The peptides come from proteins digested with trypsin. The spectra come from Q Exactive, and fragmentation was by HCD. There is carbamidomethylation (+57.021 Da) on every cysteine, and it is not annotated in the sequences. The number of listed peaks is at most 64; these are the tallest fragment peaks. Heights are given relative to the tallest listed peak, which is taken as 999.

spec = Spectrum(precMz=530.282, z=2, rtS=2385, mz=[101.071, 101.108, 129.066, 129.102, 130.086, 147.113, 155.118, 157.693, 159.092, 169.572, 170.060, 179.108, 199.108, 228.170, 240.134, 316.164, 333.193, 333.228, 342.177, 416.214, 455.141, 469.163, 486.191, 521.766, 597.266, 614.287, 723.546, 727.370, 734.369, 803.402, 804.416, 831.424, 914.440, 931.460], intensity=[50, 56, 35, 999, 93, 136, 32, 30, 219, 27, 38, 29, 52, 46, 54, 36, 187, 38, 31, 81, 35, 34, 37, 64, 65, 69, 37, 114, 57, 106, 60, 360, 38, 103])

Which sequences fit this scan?
KQDNQIWK, probability 0.99

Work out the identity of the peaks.
mz,ion
101.07,immonium Q
101.11,a1
129.10,y1-H2O
130.09,y1-NH3
147.11,y1
159.09,immonium W
240.13,b2-NH3
316.16,y2-NH3
333.19,y2
486.19,int QDNQ
521.77,prec-NH3++
597.27,b5-NH3
614.29,b5
727.37,b6
803.40,y6
914.44,y7-NH3
931.46,y7

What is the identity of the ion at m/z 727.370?
Assignment for m/z 727.370: b6, i.e. the first 6 residues (KQDNQI), charge 1+.